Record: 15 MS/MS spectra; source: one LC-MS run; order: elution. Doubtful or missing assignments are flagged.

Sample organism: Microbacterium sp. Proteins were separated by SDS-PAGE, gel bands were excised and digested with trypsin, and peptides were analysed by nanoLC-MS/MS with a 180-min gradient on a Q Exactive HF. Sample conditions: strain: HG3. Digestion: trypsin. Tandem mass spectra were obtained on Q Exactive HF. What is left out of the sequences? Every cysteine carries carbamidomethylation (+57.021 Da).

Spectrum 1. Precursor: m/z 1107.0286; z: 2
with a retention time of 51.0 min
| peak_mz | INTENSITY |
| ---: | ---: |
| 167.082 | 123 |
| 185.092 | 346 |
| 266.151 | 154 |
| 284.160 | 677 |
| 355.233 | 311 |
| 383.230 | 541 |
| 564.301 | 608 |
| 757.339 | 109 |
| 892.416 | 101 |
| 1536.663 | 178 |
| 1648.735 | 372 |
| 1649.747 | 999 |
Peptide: GPDTEEKPHDETAQLPSVVY at M+1
Posterior probability: 0.60
Measured neutral mass: 2212.043 Da (M+1 peak)
Fragment assignments: 266.151 -> int. PSV-H2O | 284.160 -> int. PSV | 383.230 -> int. PSVV | 564.301 -> y5 | 757.339 -> b7 | 1648.735 -> b15 | 1649.747 -> b15 iso1

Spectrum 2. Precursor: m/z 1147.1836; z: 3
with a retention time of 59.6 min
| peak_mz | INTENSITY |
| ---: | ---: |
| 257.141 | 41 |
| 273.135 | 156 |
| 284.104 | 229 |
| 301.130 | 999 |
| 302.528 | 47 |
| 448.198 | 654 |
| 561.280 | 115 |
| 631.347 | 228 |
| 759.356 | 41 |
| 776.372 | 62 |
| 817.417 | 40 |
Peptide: YHFISQQGVEAMSNEEAEQLAGSDADHYRR at M+1
Posterior probability: 0.35
Close rivals: YHFISQQGVEAMSN[+0.9840]EEAEQLAGSDADHYRR (confidence 0.15)
A deamidated peptide is hard to tell from a heavier isotope of the unmodified one.
Measured neutral mass: 3438.529 Da (M+1 peak)
Fragment assignments for the first candidate: 273.135 -> a2 | 301.130 -> b2 | 448.198 -> b3 | 561.280 -> b4 | 631.347 -> y4 | 759.356 -> y13++ | 776.372 -> b6 | 817.417 -> y6

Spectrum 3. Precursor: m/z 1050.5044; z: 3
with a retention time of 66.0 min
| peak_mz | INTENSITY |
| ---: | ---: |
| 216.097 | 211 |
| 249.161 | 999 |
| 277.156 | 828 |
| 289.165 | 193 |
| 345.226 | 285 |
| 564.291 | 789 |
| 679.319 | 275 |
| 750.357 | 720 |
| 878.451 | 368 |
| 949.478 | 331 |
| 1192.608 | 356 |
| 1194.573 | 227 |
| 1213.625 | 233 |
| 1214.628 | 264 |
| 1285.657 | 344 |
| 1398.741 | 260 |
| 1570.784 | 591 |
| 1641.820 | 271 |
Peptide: LYTESLVGRGDITEQEYDEAKADFQNR at M+2
Posterior probability: 0.90
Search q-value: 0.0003; Measured neutral mass: 3148.491 Da (M+2 peak)
Fragment assignments: 249.161 -> a2 | 277.156 -> b2 | 289.165 -> y2 | 564.291 -> y4 | 679.319 -> y5 | 750.357 -> y6 | 878.451 -> y7

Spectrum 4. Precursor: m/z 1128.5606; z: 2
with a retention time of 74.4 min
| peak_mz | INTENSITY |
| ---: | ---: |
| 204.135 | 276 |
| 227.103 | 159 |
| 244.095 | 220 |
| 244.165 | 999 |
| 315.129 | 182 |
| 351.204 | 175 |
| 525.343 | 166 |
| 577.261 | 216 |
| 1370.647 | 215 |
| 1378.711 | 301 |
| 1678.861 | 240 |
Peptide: ENAYVVMASSSSVYGANPALPK at M+1
Posterior probability: 0.60
Measured neutral mass: 2255.107 Da (M+1 peak)
Fragment assignments: 244.095 -> b2 | 244.165 -> y2 | 315.129 -> b3 | 525.343 -> y5 | 577.261 -> b5 | 1678.861 -> y17

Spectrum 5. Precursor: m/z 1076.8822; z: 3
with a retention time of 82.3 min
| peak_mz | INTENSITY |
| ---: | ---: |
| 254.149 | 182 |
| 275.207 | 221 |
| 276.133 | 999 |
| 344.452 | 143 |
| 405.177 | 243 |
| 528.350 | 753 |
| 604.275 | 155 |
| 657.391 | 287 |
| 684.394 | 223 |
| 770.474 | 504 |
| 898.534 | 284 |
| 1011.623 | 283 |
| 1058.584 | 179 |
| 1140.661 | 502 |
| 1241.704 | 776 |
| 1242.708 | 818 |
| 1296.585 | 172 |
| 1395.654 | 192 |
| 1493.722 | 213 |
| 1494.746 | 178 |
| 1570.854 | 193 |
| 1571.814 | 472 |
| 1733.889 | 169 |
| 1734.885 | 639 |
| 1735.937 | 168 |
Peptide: FQEQAEKFGTEVVYDDVTELQLEGPVKK at M+2
Posterior probability: 0.90
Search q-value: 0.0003; Measured neutral mass: 3227.625 Da (M+2 peak)
Fragment assignments: 254.149 -> int. GPV | 275.207 -> y2 | 276.133 -> b2 | 405.177 -> b3 | 528.350 -> y5 | 604.275 -> b5 | 657.391 -> y6 | 770.474 -> y7 | 898.534 -> y8 | 1011.623 -> y9 | 1140.661 -> y10 | 1241.704 -> y11 | 1242.708 -> y11 iso1 | 1493.722 -> b13 | 1733.889 -> y15 | 1734.885 -> y15 iso1

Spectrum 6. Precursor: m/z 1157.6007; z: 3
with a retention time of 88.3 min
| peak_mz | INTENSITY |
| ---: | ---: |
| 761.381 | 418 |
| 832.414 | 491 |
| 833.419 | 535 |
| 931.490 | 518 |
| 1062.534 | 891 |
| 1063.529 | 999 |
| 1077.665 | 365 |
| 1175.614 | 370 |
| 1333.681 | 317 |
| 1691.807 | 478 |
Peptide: LRPVVAGGQVVTAGNSSALN[+0.9840]DGASAIMVASAEAVER at M+2
Posterior probability: 0.40
Close rivals: LRPVVAGGQVVTAGN[+0.9840]SSALNDGASAIMVASAEAVER at M+2 (confidence 0.10); LRPVVAGGQVVTAGNSSALNDGASAIMVASAEAVER at M+3 (confidence 0.05)
A deamidated peptide is hard to tell from a heavier isotope of the unmodified one.
Measured neutral mass: 3469.780 Da (M+2 peak)
Fragment assignments for the first candidate: 761.381 -> y7 | 832.414 -> y8 | 833.419 -> y8 iso1 | 931.490 -> y9 | 1062.534 -> y10 | 1063.529 -> y10 iso1 | 1175.614 -> y11 | 1333.681 -> y13 | 1691.807 -> y17

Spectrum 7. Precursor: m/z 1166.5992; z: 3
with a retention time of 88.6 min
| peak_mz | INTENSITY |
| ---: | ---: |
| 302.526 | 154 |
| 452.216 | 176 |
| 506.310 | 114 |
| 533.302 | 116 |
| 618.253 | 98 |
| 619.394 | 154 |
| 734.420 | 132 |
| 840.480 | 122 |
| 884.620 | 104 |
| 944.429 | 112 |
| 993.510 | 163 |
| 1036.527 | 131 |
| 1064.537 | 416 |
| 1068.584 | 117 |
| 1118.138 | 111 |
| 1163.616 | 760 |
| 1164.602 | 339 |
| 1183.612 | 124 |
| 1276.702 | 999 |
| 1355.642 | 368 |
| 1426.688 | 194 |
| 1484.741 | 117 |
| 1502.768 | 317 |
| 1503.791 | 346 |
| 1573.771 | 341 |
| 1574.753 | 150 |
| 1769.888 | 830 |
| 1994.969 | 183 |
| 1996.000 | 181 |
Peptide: LAALHLDGSDAVLPEPGAPVFAGDDEVGHLTSVAR at M+1
Posterior probability: 0.90
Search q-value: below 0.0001; Measured neutral mass: 3496.776 Da (M+1 peak)
Fragment assignments: 452.216 -> int. PEPGA | 506.310 -> b5 | 533.302 -> y5 | 619.394 -> b6 | 734.420 -> b7 | 840.480 -> y8 | 993.510 -> b10 | 1064.537 -> b11 | 1068.584 -> y10 | 1163.616 -> b12 | 1183.612 -> y11 | 1276.702 -> b13 | 1355.642 -> y13 | 1426.688 -> y14 | 1502.768 -> b15 | 1573.771 -> y15 | 1769.888 -> y17 | 1994.969 -> y20

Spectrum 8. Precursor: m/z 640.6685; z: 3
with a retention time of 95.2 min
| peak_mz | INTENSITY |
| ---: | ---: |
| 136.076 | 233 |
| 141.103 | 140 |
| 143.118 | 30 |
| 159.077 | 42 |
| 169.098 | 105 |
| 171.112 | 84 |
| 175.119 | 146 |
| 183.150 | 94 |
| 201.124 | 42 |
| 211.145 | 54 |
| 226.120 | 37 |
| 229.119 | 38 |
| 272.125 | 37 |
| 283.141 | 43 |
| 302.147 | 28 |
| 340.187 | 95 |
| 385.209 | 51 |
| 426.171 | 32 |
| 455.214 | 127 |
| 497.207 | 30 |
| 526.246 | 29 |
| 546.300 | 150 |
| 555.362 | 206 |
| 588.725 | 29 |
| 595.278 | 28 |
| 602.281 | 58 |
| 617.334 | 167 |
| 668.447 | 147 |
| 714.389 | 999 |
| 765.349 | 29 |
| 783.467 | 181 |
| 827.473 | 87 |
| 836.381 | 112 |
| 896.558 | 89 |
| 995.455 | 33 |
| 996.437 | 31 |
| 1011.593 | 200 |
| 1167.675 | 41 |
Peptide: SAPIEN[+0.9840]FYAVIPAGGIGSR
Posterior probability: 0.85
Close rivals: SAPIENFYAVIPAGGIGSR at M+1 (confidence 0.05)
A deamidated peptide is hard to tell from a heavier isotope of the unmodified one.
Measured neutral mass: 1918.984 Da
Fragment assignments for the first candidate: 136.076 -> Y immonium | 141.103 -> int. AP-CO | 143.118 -> int. AV-CO | 159.077 -> b2 | 169.098 -> int. AP | 171.112 -> int. AV | 175.119 -> y1 | 183.150 -> int. PI-CO | 211.145 -> int. PI | 226.120 -> int. PAG | 283.141 -> int. PAGG | 302.147 -> y3-NH3 | 340.187 -> int. PIE | 455.214 -> int. PIEN[+0.9840] | 497.207 -> int. N[+0.9840]FYA | 546.300 -> y6 | 595.278 -> b6-H2O | 602.281 -> int. PIEN[+0.9840]F | 617.334 -> y7 | 714.389 -> y8 | 765.349 -> int. PIEN[+0.9840]FY | 827.473 -> y9

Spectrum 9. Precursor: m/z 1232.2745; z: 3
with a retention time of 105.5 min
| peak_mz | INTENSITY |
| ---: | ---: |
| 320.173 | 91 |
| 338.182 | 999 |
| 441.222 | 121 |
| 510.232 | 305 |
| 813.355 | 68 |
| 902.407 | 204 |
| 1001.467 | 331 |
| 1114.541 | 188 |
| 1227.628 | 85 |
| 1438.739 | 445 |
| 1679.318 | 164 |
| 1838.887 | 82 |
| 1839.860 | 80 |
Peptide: THVGDSSFAVLLGDDLIDERDPLLTEMIAEHER at M+1
Posterior probability: 0.90
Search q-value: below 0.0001; Measured neutral mass: 3693.802 Da (M+1 peak)
Fragment assignments: 320.173 -> b3-H2O | 338.182 -> b3 | 441.222 -> y3 | 510.232 -> b5 | 813.355 -> b8-H2O | 902.407 -> b9 | 1001.467 -> b10 | 1114.541 -> b11 | 1227.628 -> b12 | 1438.739 -> y12 | 1838.887 -> y15

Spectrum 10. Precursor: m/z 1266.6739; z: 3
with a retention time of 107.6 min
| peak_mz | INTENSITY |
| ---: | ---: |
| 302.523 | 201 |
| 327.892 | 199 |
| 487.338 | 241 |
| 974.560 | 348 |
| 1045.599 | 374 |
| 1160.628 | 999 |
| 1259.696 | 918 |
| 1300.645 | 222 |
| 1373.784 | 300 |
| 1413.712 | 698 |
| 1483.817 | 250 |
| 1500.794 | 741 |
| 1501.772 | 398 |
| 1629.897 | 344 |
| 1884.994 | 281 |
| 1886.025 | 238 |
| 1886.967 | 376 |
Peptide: IANSQEKDATELISPESVAALQQLVDAGTLTDKLAR at M+2
Posterior probability: 0.55
Measured neutral mass: 3797.000 Da (M+2 peak)
Fragment assignments: 487.338 -> y4 | 974.560 -> y9 | 1045.599 -> y10 | 1160.628 -> y11 | 1259.696 -> y12 | 1300.645 -> b12 | 1413.712 -> b13 | 1483.817 -> y14-NH3

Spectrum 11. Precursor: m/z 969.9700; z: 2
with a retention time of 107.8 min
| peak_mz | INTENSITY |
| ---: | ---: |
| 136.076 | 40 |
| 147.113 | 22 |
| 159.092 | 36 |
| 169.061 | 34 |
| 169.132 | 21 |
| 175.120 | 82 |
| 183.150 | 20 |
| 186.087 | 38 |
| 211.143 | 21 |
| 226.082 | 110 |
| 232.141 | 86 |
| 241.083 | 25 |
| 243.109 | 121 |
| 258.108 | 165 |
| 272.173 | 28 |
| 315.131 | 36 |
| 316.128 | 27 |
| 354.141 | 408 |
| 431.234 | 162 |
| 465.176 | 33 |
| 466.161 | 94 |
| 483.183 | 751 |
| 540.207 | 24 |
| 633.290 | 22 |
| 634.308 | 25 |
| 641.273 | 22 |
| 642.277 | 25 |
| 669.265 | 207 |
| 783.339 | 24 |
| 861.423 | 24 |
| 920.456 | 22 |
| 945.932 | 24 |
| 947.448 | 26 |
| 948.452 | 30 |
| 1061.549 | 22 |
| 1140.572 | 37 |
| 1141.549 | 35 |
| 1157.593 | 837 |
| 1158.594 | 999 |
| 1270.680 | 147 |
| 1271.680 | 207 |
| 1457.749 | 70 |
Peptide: ANGQ[-17.0265]EWLPLSNLSDAQGR
Posterior probability: 0.45
Close rivals: AN[-17.0265]GQEWLPLSNLSDAQGR (confidence 0.30)
The doubt is over which residue is modified.
Measured neutral mass: 1937.925 Da
Fragment assignments for the first candidate: 159.092 -> W immonium | 169.061 -> b2-NH3 | 175.120 -> y1 | 183.150 -> int. LP-CO | 186.087 -> b2 | 211.143 -> int. LP | 226.082 -> b3-NH3 | 232.141 -> y2 | 241.083 -> int. Q[-17.0265]E | 243.109 -> b3 | 315.131 -> int. DAQ | 316.128 -> int. EW | 354.141 -> b4 | 431.234 -> y4 | 465.176 -> b5-H2O | 466.161 -> b5-NH3 | 483.183 -> b5 | 633.290 -> y6 | 669.265 -> b6 | 947.448 -> y9 | 948.452 -> y9 iso1 | 1140.572 -> y11-NH3 | 1157.593 -> y11 | 1158.594 -> y11 iso1 | 1270.680 -> y12 | 1271.680 -> y12 iso1

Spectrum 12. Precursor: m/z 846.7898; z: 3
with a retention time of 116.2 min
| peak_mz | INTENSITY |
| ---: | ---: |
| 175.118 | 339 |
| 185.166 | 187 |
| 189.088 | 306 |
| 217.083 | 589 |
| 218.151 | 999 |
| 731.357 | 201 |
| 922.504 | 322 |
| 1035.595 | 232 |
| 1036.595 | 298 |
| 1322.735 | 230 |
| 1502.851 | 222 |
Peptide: SEATDKVIEQITSVLSQFKVDAK at M+2
Posterior probability: 0.90
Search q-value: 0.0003; Measured neutral mass: 2537.348 Da (M+2 peak)
Fragment assignments: 189.088 -> a2 | 217.083 -> b2 | 218.151 -> y2 | 731.357 -> b7 | 922.504 -> y8 | 1035.595 -> y9 | 1036.595 -> y9 iso1 | 1322.735 -> y12

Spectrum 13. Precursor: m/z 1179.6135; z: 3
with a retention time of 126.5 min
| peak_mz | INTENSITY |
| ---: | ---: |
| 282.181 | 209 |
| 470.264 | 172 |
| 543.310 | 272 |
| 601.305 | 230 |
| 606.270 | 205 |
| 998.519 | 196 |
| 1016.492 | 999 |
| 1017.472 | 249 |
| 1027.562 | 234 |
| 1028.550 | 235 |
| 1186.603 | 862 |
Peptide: TPTAVMPIEVGGGNSM[+15.9949]IPIAAAALAGLPVVDGDAMGR at M+1
Posterior probability: 0.50
Measured neutral mass: 3535.819 Da (M+1 peak)
Fragment assignments: 282.181 -> int. PIA | 470.264 -> b5 | 601.305 -> b6 | 606.270 -> y6 | 1016.492 -> y10 | 1186.603 -> y12

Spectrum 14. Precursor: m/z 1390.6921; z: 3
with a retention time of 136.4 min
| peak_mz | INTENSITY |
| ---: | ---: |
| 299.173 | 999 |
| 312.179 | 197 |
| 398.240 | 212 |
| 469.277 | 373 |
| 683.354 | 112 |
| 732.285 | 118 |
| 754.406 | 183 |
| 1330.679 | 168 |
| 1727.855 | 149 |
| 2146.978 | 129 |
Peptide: AVQVAVDALPADFEGDVLVLSGDCPLADADTLSAFLAEHR at M+2
Posterior probability: 0.45
Close rivals: AVQVAVDALPAEFDGDVLVLSGDCPLADADTLSAFLAEHR at M+2 (confidence 0.10)
More than one sequence is compatible with the scan.
Measured neutral mass: 4169.054 Da (M+2 peak)
Fragment assignments for the first candidate: 299.173 -> b3 | 312.179 -> y2 | 398.240 -> b4 | 469.277 -> b5 | 754.406 -> b8 | 1330.679 -> y12

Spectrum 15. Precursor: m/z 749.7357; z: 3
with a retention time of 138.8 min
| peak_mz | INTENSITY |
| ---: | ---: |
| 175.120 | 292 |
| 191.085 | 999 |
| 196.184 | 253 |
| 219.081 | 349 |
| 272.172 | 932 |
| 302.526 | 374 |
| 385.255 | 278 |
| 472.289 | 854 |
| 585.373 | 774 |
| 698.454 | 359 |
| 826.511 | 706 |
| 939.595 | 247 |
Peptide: SMSVDEIDLDTALRLLSLPR at M+3
Posterior probability: 0.90
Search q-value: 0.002; Measured neutral mass: 2246.185 Da (M+3 peak)
Fragment assignments: 175.120 -> y1 | 191.085 -> a2 | 219.081 -> b2 | 272.172 -> y2 | 385.255 -> y3 | 472.289 -> y4 | 585.373 -> y5 | 698.454 -> y6